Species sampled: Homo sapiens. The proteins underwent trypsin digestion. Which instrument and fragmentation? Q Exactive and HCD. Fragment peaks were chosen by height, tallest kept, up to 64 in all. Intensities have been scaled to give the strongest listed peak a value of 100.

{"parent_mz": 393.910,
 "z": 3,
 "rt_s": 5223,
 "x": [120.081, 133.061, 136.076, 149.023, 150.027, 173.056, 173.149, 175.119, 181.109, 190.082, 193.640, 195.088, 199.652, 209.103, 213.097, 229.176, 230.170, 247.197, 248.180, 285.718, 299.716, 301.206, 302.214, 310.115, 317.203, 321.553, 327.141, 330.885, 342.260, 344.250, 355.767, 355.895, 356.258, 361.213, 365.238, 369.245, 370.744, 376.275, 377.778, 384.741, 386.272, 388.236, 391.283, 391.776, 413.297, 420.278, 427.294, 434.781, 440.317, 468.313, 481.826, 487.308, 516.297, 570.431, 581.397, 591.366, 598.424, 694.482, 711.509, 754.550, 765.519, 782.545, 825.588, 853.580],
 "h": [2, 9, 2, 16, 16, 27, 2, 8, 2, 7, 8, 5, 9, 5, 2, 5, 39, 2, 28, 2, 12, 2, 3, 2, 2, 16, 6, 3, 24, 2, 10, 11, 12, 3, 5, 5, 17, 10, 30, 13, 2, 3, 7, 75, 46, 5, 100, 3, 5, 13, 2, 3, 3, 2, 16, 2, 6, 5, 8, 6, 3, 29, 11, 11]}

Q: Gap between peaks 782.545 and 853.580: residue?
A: The distance between the peaks is 71.035, which fits the residue mass of alanine (A), 71.037.

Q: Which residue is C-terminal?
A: Asparagine (N)

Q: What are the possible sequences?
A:
1. (+229.16)-RVLIAAHGN (confidence 99%)

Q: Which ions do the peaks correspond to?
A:
133.061: y1
173.056: y2-NH3
181.109: internal AH-CO
190.082: y2
193.640: b1 2+
195.088: internal HG
209.103: internal AH
230.170: whole tag
299.716: b3 2+
310.115: y3-NH3
327.141: y3
356.258: b4 2+
386.272: b1
388.236: prec-NH3 3+
391.776: b5 2+
427.294: b6 2+
468.313: b2-NH3
487.308: b7-NH3 2+
570.431: a3
581.397: b3-NH3
598.424: b3
694.482: b4-NH3
711.509: b4
754.550: a5
765.519: b5-NH3
782.545: b5
825.588: a6
853.580: b6